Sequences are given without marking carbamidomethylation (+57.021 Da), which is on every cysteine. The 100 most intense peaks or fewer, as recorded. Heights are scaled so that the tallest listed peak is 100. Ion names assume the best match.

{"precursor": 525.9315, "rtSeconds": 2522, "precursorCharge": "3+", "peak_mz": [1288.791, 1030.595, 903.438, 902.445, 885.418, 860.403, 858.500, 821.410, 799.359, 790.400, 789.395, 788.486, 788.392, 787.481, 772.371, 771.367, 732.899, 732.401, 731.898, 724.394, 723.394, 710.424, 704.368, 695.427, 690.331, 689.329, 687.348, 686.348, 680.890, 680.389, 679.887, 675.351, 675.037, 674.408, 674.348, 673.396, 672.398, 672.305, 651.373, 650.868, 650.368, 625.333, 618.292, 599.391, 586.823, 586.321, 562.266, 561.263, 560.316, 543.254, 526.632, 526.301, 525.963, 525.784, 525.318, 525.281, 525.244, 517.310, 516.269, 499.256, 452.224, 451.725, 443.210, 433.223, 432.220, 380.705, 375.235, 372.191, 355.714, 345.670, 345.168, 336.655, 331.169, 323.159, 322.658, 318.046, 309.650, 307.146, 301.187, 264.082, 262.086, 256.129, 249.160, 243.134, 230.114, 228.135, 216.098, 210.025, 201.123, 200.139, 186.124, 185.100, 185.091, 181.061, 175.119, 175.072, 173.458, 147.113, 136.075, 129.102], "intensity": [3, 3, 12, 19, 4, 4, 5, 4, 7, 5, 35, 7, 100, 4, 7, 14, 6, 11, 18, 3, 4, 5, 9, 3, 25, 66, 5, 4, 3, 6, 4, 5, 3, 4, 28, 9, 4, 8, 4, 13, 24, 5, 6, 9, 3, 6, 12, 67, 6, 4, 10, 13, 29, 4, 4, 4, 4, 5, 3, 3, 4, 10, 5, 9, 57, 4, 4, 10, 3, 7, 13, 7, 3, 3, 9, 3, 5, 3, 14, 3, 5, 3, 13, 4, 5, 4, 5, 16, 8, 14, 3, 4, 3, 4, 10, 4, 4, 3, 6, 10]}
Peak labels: 175.119 (y1), 432.220 (y4), 561.263 (y5), 674.348 (y6), 618.292 (b5), 309.650 (b5++), 689.329 (b6), 345.168 (b6++), 788.392 (b7), 902.445 (b8), 451.725 (b8++), 543.254 (y5-H2O), 625.333 (b6-CH4SO), 672.305 (b6-NH3), 336.655 (b6-NH3++), 724.394 (b7-CH4SO), 771.367 (b7-NH3), 885.418 (b8-NH3), 443.210 (b8-NH3++), 499.256 (b9-H2O++), 200.139 (int LN-CO), 228.135 (int LN), 243.134 (int IE), 345.670 (b6++ 13C), 433.223 (y4 13C), 452.224 (b8++ 13C), 562.266 (y5 13C), 675.351 (y6 13C), 690.331 (b6 13C), 772.371 (b7-NH3 13C), 789.395 (b7 13C), 790.400 (b7 13C2)
Call: M[+15.9949]KDLNAVNIEGAER (confidence 99%)
Chemical formula: C64H110N20O24S | Explained intensity: 56% | Cleavages seen: 7 of 13 | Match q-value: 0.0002 | Organism: Dehalococcoides mccartyi | Neutral mass: 1574.773 Da

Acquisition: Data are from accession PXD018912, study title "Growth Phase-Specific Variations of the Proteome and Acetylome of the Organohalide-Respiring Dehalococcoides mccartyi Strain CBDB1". Taxonomy: Dehalococcoides mccartyi CBDB1. Sample details: strain: CBDB1; material: cells; medium: carbonate-buffered synthetic medium with acetate, hydrogen and 1,2,3-trichlorobenzene. enzyme=trypsin.